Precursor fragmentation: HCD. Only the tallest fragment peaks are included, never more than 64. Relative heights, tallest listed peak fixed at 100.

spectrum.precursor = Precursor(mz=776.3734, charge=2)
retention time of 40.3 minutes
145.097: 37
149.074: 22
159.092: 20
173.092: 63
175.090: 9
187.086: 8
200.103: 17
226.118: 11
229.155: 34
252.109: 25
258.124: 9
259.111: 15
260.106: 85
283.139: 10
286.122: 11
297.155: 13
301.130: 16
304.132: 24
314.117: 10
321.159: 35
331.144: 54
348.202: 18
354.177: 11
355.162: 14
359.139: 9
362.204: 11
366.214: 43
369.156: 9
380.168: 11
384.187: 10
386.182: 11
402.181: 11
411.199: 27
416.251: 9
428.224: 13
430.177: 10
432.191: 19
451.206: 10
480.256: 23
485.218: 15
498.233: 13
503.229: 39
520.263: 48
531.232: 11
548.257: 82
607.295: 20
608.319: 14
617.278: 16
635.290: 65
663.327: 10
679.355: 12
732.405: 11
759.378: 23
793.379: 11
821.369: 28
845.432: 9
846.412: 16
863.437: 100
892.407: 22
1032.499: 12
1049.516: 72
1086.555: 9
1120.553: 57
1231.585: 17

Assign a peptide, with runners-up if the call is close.
- TAMQAWSPAQNHPI (confidence 99%)

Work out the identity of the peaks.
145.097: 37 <a2>
149.074: 22 <?>
159.092: 20 <imm W>
173.092: 63 <b2>
175.090: 9 <?>
187.086: 8 <?>
200.103: 17 <int. QA>
226.118: 11 <?>
229.155: 34 <y2>
252.109: 25 <int. NH>
258.124: 9 <int. AW>
259.111: 15 <?>
260.106: 85 <int. MQ>
283.139: 10 <?>
286.122: 11 <b3-H2O>
297.155: 13 <int. PAQ>
301.130: 16 <?>
304.132: 24 <b3>
314.117: 10 <?>
321.159: 35 <?>
331.144: 54 <int. AMQ>
348.202: 18 <y3-H2O>
354.177: 11 <?>
355.162: 14 <?>
359.139: 9 <?>
362.204: 11 <?>
366.214: 43 <y3>
369.156: 9 <?>
380.168: 11 <int. QNH>
384.187: 10 <int. SPAQ>
386.182: 11 <int. QAW>
402.181: 11 <int. AMQA>
411.199: 27 <int. PAQN>
416.251: 9 <?>
428.224: 13 <?>
430.177: 10 <?>
432.191: 19 <b4>
451.206: 10 <int. AQNH>
480.256: 23 <y4>
485.218: 15 <b5-H2O>
498.233: 13 <?>
503.229: 39 <b5>
520.263: 48 <?>
531.232: 11 <?>
548.257: 82 <int. PAQNH>
607.295: 20 <?>
608.319: 14 <y5>
617.278: 16 <?>
635.290: 65 <?>
663.327: 10 <?>
679.355: 12 <y6>
732.405: 11 <?>
759.378: 23 <y7-NH3>
793.379: 11 <?>
821.369: 28 <?>
845.432: 9 <y8-H2O>
846.412: 16 <y8-NH3>
863.437: 100 <y8>
892.407: 22 <?>
1032.499: 12 <y9-NH3>
1049.516: 72 <y9>
1086.555: 9 <?>
1120.553: 57 <y10>
1231.585: 17 <y11-NH3>

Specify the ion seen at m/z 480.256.
m/z 480.256 is identified as y4, representing the last 4 residues (NHPI), charge 1+.